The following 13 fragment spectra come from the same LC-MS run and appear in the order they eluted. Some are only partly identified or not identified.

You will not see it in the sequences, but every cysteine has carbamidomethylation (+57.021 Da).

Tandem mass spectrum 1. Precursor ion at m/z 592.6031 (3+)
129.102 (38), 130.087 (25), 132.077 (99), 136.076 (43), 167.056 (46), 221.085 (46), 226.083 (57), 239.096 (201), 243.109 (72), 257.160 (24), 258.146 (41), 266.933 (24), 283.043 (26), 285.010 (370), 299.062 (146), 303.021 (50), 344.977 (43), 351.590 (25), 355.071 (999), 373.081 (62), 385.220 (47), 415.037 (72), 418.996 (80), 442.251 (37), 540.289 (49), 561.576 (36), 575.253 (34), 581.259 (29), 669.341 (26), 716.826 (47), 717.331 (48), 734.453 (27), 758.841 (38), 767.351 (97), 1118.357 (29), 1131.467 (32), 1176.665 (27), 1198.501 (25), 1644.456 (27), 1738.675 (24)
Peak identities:
y_4: 540.289
y_11^2: 716.826
y_12^2 +T: 767.351
b_2 +NQ: 243.109
y_1-H2O: 129.102
y_1-NH3: 130.087
y_2-H2O: 257.160
y_2-NH3: 258.146
y_3-H2O: 385.220
y_12-NH3^2: 758.841
b_2-NH3: 226.083
imm(Y): 136.076
y_11^2 M+1: 717.331
Peptide matches:
1) NQTAERDEYEHQQK | probable

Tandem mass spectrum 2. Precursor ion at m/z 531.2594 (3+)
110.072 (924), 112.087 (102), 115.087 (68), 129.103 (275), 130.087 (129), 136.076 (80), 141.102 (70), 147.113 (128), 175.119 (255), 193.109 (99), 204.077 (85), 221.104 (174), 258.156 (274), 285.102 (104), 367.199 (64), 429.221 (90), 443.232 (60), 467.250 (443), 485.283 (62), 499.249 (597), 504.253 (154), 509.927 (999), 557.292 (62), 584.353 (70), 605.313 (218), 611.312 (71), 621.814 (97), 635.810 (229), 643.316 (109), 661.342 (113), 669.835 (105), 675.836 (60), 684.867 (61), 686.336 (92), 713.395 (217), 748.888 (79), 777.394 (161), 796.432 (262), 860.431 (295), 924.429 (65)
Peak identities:
y_1 +R: 175.119
b_4: 429.221
b_6 +VD: 643.316
b_11^2: 635.810
y_2-CH4SO: 258.156
prec-CH4SO^3: 509.927
imm(R-NH3): 112.087
Peptide matches:
1) RGTNVDRDNLEM[Oxidation]R | probable

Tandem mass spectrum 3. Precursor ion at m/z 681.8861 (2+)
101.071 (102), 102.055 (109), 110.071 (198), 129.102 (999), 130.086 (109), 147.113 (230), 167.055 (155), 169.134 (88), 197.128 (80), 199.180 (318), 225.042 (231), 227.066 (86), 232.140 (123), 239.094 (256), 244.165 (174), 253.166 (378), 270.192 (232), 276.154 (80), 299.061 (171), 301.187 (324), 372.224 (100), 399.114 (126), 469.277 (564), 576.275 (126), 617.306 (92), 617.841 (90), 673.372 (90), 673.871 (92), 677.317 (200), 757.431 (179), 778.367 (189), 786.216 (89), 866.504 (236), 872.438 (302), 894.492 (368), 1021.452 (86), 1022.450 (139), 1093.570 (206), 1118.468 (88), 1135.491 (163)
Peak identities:
y_1 +K: 147.113
y_2 +P: 244.165
y_3 +G: 301.187
y_4 +A: 372.224
y_5 +P: 469.277
y_10: 1093.570
b_2 +LR: 270.192
b_6: 757.431
b_7 +H: 894.492
y_1-H2O: 129.102
y_1-NH3: 130.086
b_2-NH3: 253.166
prec-NH3^2: 673.372
imm(H): 110.071
prec-NH3^2 M+1: 673.871
Peptide matches:
1) LRPLYNHPAGPK | confident
Another precursor seems to contribute: ILNDQTTTNEGR, charge 2, m/z 681.34; its peaks: y_2 232.140, y_5 576.275, y_6 677.317, y_7 778.367, y_9 1021.452, y_10 1135.491

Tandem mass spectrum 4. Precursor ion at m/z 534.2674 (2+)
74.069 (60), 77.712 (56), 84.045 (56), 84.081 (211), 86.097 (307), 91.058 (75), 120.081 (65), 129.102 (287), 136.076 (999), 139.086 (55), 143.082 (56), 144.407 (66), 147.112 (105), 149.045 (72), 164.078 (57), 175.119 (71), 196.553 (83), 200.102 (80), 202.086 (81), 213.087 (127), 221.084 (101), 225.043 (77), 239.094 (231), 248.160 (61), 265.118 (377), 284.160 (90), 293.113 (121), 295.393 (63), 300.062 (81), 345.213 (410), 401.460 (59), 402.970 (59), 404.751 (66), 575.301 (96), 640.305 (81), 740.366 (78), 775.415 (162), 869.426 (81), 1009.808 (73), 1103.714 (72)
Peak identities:
y_1 +K: 147.112
y_2 +T: 248.160
y_3 +P: 345.213
y_5 +TE: 575.301
y_7 +SL: 775.415
b_2 +YE: 293.113
y_1-H2O: 129.102
a_2: 265.118
imm(E-H2O): 84.045
imm(K-NH3): 84.081
imm(L/I): 86.097
imm(Y): 136.076
Peptide matches:
1) YESLTEPTK | confident

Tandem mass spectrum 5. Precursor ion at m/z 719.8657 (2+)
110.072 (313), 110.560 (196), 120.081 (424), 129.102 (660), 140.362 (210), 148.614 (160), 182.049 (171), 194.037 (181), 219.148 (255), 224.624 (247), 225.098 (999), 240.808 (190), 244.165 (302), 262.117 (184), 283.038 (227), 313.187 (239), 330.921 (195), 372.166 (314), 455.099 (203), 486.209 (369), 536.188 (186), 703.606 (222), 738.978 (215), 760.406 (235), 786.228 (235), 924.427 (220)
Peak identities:
y_2 +KP: 244.165
b_2 +SH: 225.098
b_3 +F: 372.166
b_4 +N: 486.209
y_3-H2O: 313.187
int(FN): 262.117
imm(H): 110.072
imm(F): 120.081
Peptide matches:
1) SHFNPNWKPSKP | probable

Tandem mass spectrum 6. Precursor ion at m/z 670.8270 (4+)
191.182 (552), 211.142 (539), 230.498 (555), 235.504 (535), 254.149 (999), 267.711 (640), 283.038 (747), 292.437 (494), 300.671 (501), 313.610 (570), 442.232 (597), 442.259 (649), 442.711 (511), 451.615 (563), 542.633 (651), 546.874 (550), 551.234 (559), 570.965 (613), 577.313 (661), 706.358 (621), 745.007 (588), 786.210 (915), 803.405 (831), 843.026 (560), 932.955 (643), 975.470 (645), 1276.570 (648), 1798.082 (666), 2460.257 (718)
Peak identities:
y_5: 577.313
y_6 +E: 706.358
y_7 +P: 803.405
y_11: 1276.570
y_16^2: 932.955
Peptide matches:
1) GKDDITGEPLIQHDDDKPEALMSR | possible

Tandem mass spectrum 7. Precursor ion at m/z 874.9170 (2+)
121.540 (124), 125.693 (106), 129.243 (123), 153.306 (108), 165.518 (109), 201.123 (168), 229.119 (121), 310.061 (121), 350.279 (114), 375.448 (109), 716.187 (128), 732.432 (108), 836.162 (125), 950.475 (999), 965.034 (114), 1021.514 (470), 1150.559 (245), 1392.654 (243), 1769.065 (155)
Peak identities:
y_8: 950.475
y_9 +A: 1021.514
y_10 +E: 1150.559
y_12 +NQ: 1392.654
b_2 +DL: 229.119
a_2: 201.123
Peptide matches:
1) DLQNQEAPEAMAYLR | probable

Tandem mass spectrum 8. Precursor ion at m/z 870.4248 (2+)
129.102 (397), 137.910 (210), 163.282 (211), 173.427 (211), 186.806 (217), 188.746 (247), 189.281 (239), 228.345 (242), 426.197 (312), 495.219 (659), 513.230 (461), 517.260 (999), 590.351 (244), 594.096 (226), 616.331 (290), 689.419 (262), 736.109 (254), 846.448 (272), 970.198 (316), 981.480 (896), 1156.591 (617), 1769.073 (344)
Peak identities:
y_5: 517.260
y_6 +V: 616.331
y_9 +PMH: 981.480
b_4: 426.197
b_5 +S: 513.230
y_1-H2O: 129.102
b_5-H2O: 495.219
Peptide matches:
1) [Gln->pyro-Glu]-QLSNSFVPMHVPSDAK | probable

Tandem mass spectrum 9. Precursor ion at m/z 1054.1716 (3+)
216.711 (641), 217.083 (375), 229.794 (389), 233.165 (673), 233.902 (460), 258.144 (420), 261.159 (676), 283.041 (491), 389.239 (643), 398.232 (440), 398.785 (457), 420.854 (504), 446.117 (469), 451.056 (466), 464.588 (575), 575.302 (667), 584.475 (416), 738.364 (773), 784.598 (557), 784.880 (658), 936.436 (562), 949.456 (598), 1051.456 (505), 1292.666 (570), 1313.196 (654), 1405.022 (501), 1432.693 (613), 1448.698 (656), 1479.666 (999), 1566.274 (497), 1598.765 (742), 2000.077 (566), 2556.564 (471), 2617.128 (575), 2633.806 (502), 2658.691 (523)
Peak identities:
y_3 +IEK: 389.239
y_5 +GE: 575.302
y_6 +Y: 738.364
y_12: 1479.666
b_2 +IF: 261.159
b_14^2: 784.880
b_17^2 +LSE: 949.456
y_2-H2O: 258.144
y_8-NH3: 936.436
a_2: 233.165
Peptide matches:
1) IFVGGLKDDIEEDHLSEYFSQYGEIEK | probable

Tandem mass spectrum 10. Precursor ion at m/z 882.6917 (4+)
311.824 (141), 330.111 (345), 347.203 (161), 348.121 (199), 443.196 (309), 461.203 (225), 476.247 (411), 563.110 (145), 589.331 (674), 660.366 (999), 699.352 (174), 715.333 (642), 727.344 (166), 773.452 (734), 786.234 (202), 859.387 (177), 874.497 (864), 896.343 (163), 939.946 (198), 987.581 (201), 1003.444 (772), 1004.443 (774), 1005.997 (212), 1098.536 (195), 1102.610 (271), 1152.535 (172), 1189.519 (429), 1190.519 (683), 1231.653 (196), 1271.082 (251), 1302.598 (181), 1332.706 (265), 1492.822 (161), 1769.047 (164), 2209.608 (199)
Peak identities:
y_3 +TAR: 347.203
y_4 +E: 476.247
y_5 +L: 589.331
y_6 +A: 660.366
y_7 +L: 773.452
y_8 +T: 874.497
y_9 +L: 987.581
y_10 +D: 1102.610
y_11 +E: 1231.653
y_12 +T: 1332.706
b_21^2: 1098.536
b_24^2 +TED: 1271.082
b_19-H2O^2: 939.946
Peptide matches:
1) THTEGVTIGNHTPHGQAASIWTEDLTLALETAR | probable
Another precursor seems to contribute: DMTLLWGSGSPPCWR, charge 2, m/z 881.90; its peaks: b_3 348.121, b_4 461.203, y_5 715.333, y_7 859.387, y_9 1003.444, y_10 1189.519, y_11 1302.598

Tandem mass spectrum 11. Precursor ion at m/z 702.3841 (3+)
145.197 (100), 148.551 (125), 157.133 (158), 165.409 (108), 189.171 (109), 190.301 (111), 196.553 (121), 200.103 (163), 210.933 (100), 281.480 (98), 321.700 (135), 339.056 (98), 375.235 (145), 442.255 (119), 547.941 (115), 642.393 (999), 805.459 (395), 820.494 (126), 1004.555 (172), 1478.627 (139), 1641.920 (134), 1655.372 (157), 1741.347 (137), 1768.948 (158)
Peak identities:
y_3 +LSR: 375.235
y_6 +PGI: 642.393
y_6^2: 321.700
y_7 +Y: 805.459
y_9 +AQ: 1004.555
a_2: 157.133
int(QA): 200.103
Peptide matches:
1) ALLNGLYDLQAQYPGILSR | possible

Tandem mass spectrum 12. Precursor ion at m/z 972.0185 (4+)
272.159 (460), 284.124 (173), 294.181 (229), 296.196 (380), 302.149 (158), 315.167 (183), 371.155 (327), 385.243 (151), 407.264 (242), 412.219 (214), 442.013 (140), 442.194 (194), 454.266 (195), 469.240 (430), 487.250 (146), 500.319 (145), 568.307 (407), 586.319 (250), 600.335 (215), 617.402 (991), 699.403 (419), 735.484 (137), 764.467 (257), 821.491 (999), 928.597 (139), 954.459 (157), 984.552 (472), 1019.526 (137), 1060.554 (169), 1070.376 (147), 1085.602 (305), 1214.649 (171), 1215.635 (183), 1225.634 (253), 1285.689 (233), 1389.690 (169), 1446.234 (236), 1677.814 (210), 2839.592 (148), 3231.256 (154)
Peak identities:
y_2 +FK: 294.181
y_3 +I: 407.264
y_5 +PI: 617.402
y_6 +F: 764.467
y_7 +G: 821.491
y_8 +Y: 984.552
y_9 +T: 1085.602
y_10 +E: 1214.649
y_11 +A: 1285.689
y_22^2: 1225.634
y_27^2: 1446.234
b_3 +SLA: 272.159
b_4 +I: 385.243
b_7 +SAG: 600.335
b_8 +V: 699.403
b_5-H2O: 454.266
int(DAP): 284.124
int(VPV): 296.196
int(GFP): 302.149
int(SAGV): 315.167
int(PGTD): 371.155
int(PGTDA): 442.194
Peptide matches:
1) SLAISAGVPVVPGTDAPIASLHEAQAFAETYGFPIIFK | probable

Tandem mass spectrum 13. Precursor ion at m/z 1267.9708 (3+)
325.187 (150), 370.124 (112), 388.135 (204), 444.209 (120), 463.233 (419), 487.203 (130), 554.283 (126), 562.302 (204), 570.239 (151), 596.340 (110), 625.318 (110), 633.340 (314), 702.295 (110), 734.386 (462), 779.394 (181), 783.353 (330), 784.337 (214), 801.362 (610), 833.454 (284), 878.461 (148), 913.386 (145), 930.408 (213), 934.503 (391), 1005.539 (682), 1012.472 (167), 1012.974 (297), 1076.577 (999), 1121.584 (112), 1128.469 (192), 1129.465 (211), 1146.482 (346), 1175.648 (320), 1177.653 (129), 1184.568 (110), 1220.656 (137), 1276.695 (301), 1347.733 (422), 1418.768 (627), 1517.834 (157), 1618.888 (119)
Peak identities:
y_4: 463.233
y_5 +V: 562.302
y_6 +A: 633.340
y_7 +T: 734.386
y_8 +V: 833.454
y_9 +T: 934.503
y_10 +A: 1005.539
y_11 +A: 1076.577
y_12 +V: 1175.648
y_13 +T: 1276.695
y_14 +A: 1347.733
y_15 +A: 1418.768
y_16 +V: 1517.834
y_17 +T: 1618.888
b_3 +EEE: 388.135
b_4 +V: 487.203
b_6 +TN: 702.295
b_7 +V: 801.362
b_8 +E: 930.408
b_10 +SE: 1146.482
b_3-H2O: 370.124
b_5-H2O: 570.239
b_7-H2O: 783.353
b_7-NH3: 784.337
b_8-NH3: 913.386
b_10-H2O: 1128.469
int(EVTN): 444.209
int(PEVEV): 554.283
int(PEVEVA): 625.318
b_10-H2O M+1: 1129.465
Peptide matches:
1) EEEVTNVESEPEVEVAATVAATVAATVAATVTAVNMAK | confident

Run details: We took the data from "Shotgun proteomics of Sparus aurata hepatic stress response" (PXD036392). The sample analysed here came from Sparus aurata. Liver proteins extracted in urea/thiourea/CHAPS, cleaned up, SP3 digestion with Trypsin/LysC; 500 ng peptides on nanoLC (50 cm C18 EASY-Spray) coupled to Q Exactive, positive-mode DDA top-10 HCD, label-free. The sample: material: liver; trial: overcrowding; time: 54 days. Digested with trypsin. The measurements were made on Q Exactive.